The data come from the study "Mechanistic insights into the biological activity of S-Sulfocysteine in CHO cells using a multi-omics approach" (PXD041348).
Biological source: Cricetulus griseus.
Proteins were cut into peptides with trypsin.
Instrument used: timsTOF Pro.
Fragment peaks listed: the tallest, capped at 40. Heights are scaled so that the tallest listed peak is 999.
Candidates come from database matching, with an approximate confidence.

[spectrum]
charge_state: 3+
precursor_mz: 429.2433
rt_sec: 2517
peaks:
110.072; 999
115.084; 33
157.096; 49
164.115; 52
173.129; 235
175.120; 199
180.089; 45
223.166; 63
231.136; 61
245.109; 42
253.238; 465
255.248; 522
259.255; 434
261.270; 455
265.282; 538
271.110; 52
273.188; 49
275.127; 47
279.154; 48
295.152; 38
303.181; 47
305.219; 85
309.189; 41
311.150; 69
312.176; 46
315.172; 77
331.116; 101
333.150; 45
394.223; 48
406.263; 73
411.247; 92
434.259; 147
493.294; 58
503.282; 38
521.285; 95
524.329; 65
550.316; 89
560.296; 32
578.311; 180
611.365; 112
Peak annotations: y_1+ +R = 175.120, y_2+ +H = 312.176, y_3+ +V = 411.247, y_4+ +I = 524.329, y_5+ +S = 611.365, b_1+ +[+304.2071]-E = 434.259, b_2+ +S = 521.285, b_3+ +G = 578.311, y_2-NH3+ = 295.152, y_3-NH3+ = 394.223, b_2-H2O+ = 503.282, b_3-H2O+ = 560.296, a_1+ = 406.263, a_2+ = 493.294, a_3+ = 550.316, H immonium = 110.072
Top candidate: [+304.2071]-ESGPSIVHR - 99%
Chemical formula: C49[13C]7H93N15[15N]2O17 | Precursor error: -2.3 ppm | Matched intensity: 39% | Backbone bonds with an ion: 8 of 8 | Specificity: one end was not made by the enzyme | Stretches of unproven order: none